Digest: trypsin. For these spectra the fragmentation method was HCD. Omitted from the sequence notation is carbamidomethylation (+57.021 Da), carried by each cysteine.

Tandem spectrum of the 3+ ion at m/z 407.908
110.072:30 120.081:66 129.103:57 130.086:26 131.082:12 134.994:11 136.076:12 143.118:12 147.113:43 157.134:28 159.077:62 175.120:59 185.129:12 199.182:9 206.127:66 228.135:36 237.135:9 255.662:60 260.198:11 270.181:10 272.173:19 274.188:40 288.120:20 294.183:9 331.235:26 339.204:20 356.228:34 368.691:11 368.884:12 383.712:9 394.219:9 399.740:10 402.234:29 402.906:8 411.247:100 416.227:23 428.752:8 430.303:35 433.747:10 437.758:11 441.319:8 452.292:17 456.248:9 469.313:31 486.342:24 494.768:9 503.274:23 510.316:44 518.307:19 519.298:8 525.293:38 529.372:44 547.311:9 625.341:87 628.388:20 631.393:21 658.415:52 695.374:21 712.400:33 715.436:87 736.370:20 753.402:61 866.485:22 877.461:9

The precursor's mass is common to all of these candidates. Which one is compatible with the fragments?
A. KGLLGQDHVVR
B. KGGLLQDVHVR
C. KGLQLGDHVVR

B fits best.

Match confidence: 99%
Fragment ions:
411.247	y3
625.341	y5
206.127	y3++
753.402	y6
255.662	y4++
175.120	y1
510.316	y4
274.188	y2
228.135	GGL internal
356.228	b4
712.400	b7
469.313	b5
110.072	immonium H
402.234	prec-NH3+++
866.485	y7
695.374	b7-NH3
339.204	b4-NH3
736.370	y6-NH3
452.292	b5-NH3
368.691	y6-NH3++
433.747	y7++
237.135	VH internal
394.219	y3-NH3
456.248	LQDV internal
547.311	y10++
441.319	a5